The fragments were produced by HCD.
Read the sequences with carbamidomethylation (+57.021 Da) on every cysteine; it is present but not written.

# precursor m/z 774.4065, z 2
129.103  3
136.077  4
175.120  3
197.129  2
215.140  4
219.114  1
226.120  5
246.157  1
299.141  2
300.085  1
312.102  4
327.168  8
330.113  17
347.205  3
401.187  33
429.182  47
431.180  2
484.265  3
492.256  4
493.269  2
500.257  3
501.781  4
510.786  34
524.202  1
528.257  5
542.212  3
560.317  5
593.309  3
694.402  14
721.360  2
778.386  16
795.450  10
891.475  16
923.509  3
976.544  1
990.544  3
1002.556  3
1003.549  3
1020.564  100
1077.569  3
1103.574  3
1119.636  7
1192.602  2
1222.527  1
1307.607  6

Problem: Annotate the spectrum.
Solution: 175.120 is y_1, 246.157 is y_2, 347.205 is y_3, 484.265 is y_4, 694.402 is y_6, 795.450 is y_7, 923.509 is y_8, 1020.564 is y_9, 510.786 is y_9(2+), 1119.636 is y_10, 560.317 is y_10(2+), 330.113 is b_3, 429.182 is b_4, 528.257 is b_5, 1002.556 is y_9-18, 501.781 is y_9-18(2+), 312.102 is b_3-18, 401.187 is a_4, 500.257 is a_5, 197.129 is internal VP, 226.120 is internal PQ, 327.168 is internal PQT

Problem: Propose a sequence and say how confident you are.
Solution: {"(pyro)-QSMVVPQTPLHTAR": "99%"}

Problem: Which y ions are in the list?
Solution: y1, y2, y3, y4, y6, y7, y8, y9 and y10.

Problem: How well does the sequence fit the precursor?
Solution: Calculated m/z: 774.4036; error: +3.8 ppm.